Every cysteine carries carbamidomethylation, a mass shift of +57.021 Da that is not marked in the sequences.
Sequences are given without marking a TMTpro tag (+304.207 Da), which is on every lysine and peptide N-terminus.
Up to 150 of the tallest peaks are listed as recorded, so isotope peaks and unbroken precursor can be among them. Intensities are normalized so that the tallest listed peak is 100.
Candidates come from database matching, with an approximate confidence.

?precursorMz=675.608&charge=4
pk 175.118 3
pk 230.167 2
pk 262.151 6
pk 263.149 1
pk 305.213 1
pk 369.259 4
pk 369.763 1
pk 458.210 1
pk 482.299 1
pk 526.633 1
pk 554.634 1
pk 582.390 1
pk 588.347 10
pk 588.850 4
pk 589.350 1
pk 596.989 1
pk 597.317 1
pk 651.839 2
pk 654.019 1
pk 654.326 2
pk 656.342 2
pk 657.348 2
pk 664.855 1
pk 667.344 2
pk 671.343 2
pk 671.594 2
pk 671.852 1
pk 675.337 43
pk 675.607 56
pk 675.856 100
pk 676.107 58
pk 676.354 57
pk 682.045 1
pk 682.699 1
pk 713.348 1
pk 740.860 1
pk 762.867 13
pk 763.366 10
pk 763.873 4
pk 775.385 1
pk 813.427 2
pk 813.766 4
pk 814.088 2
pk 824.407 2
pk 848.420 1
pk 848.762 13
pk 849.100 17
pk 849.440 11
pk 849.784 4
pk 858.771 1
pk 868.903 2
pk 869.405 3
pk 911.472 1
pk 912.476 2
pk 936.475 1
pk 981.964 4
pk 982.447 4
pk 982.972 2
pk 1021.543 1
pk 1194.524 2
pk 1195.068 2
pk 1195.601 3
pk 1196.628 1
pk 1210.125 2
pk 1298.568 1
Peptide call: KPEPDAREEQPTGPPAESR
Certainty: 0.90
PTMs: only the fixed ones | Chemical formula: C103[13C]14H189N29[15N]4O39 | Matched intensity: 72% | Bond coverage: 8 of 18 | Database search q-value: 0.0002 | Protein match: OTU domain-containing protein 7B (OTUD7B, Q6GQQ9)
Fragment assignments: 175.118 y1, 262.151 y2, 305.213 intact tag, 369.259 b1(2+), 369.763 b1(2+) 13C, 482.299 b3(2+), 588.347 b5(2+), 588.850 b5(2+) 13C, 589.350 b5(2+) 13C2, 596.989 b10(3+), 597.317 b10(3+) 13C, 656.342 y6, 671.343 precursor-17(4+), 671.594 precursor-17(4+) 13C, 675.607 precursor(4+), 675.856 precursor(4+) 13C, 676.107 precursor(4+) 13C2, 676.354 precursor(4+) 13C3, 682.045 b13(3+), 713.348 y7, 762.867 y14(2+), 763.366 y14(2+) 13C, 763.873 y14(2+) 13C2, 813.427 b17(3+), 813.766 b17(3+) 13C, 868.903 y16(2+), 869.405 y16(2+) 13C, 911.472 y9, 981.964 y18(2+)

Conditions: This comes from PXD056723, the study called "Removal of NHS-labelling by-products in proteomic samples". The study covers Homo sapiens and Bos taurus. Recorded for this sample: strain: Expi293; material: cell line tryptic peptides; treatment: Tris quench. Proteins were digested with trypsin. Spectra were acquired by HCD fragmentation; the instrument was Orbitrap Ascend.